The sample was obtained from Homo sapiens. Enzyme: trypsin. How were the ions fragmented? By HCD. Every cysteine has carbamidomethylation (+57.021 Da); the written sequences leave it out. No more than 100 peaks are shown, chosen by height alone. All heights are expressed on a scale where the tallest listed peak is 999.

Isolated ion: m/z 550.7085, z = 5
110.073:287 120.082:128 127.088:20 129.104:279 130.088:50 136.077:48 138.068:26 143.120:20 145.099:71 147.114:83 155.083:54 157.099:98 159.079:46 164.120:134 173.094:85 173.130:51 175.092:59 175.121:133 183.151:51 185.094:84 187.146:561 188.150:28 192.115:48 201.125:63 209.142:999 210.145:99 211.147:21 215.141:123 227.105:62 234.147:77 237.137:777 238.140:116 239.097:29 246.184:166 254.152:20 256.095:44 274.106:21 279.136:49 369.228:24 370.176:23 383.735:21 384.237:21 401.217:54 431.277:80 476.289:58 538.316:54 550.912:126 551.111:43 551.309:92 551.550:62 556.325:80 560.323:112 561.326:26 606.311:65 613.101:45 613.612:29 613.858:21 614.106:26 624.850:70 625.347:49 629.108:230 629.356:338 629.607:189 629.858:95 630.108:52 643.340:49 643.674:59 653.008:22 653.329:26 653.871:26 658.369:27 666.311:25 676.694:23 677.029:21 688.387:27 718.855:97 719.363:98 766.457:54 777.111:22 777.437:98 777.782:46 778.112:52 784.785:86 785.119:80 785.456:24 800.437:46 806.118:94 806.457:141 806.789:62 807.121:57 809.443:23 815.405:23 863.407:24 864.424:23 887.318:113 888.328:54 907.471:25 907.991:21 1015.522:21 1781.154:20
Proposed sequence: HVPSGQIM[+15.9949]AVKRIRATVNSQEQKR
Confidence: good, 90%
Molecular formula: C115H201N41O35S
Monoisotopic mass: 2748.4929 Da
Error: +4.8 ppm
Bonds covered: 8 of 23
Protein: Dual specificity mitogen-activated protein kinase kinase 6 (MAP2K6, P52564)
Residues: 72-95
Species: Homo sapiens
Neutral mass: 2748.506 Da
Order not fixed by the main ion series: H1-V2, G5-Q6, I7-S19, Q22-K23
What each peak is: 209.142 a2 | 237.137 b2 | 110.073 immonium H | 806.457 y21 3+ 13C | 175.121 y1 | 238.140 b2 13C | 560.323 y4 | 210.145 a2 13C | 806.118 y21 3+ | 431.277 y3 | 606.311 b6 | 806.789 y21 3+ 13C2 | 807.121 y21 3+ 13C3 | 688.387 y5 | 561.326 y4 13C | 370.176 PSGQ internal | 777.111 y20 3+ | 211.147 a2 13C2